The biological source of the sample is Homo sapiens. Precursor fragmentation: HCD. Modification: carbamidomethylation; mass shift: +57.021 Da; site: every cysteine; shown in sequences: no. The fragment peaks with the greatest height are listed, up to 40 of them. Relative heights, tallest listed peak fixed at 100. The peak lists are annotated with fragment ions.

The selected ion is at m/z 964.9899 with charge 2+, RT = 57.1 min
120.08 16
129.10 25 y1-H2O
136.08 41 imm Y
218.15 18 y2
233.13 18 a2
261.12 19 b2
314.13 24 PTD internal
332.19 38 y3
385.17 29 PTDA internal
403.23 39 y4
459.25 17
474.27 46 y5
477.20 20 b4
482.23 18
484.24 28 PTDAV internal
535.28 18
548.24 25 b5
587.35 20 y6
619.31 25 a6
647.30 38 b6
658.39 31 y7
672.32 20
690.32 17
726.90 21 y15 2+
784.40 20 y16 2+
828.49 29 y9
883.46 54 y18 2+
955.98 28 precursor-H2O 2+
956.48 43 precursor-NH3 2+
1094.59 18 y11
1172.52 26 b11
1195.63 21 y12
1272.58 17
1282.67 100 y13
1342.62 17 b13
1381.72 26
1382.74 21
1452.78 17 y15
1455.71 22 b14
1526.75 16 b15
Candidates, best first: {"YPTDAVSTEHAVALAANAK": "99%"}
PTMs: none | Intensity explained: 84% | Backbone bonds with an ion: 16 of 18 | Taxon: Homo sapiens | Precursor neutral mass: 1927.965 Da